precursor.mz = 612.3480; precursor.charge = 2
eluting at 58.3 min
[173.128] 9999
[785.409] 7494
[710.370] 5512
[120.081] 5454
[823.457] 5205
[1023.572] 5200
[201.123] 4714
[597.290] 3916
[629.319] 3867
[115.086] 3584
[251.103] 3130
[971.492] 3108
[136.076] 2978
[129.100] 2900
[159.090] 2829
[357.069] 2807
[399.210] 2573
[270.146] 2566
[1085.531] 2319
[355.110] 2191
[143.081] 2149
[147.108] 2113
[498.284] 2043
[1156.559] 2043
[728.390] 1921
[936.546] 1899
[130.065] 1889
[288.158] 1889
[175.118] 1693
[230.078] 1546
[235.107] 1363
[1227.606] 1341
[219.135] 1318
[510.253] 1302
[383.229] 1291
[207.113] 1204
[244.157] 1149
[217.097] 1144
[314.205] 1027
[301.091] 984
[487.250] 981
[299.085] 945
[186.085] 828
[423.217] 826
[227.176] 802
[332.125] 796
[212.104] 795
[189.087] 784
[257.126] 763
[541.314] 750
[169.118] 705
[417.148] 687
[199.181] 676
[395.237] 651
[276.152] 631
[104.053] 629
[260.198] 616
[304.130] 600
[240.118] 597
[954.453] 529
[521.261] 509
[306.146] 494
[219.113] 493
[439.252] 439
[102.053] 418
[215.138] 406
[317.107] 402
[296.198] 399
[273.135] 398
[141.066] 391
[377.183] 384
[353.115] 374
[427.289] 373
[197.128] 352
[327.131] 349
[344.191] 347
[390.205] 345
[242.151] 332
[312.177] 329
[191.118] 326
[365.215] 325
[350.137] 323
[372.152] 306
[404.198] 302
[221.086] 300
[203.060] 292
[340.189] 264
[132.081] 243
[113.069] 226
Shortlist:
1) SLSLLISSFEK (prob. 99%)
Molecular formula: C56H94N12O18; Precursor error: +0.4 ppm; Cleavages seen: 8 of 10; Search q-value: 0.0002; Order not fixed by the main ion series: S1-L2, E10-K11
Identified fragments: 120.08 is immonium F | 173.13 is a2 | 201.12 is b2 | 270.15 is b3-H2O | 276.15 is y2 | 288.16 is b3 | 296.20 is int LSL-H2O | 314.21 is int LSL | 383.23 is b4-H2O | 423.22 is y3 | 427.29 is int LSLL | 510.25 is y4 | 597.29 is y5 | 710.37 is y6 | 823.46 is y7 | 936.55 is y8 | 1023.57 is y9
Likely co-fragmented peptide: AANDSFAANWGVMVSHR, charge 3, m/z 611.62; its peaks: 143.08 is b2 | 175.12 is y1 | 257.13 is b3 | 312.18 is y2 | 372.15 is b4 | 399.21 is y3 | 629.32 is y5 | 728.39 is y6 | 785.41 is y7 | 971.49 is y8 | 1085.53 is y9 | 1156.56 is y10 | 1227.61 is y11

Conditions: The protease here was trypsin.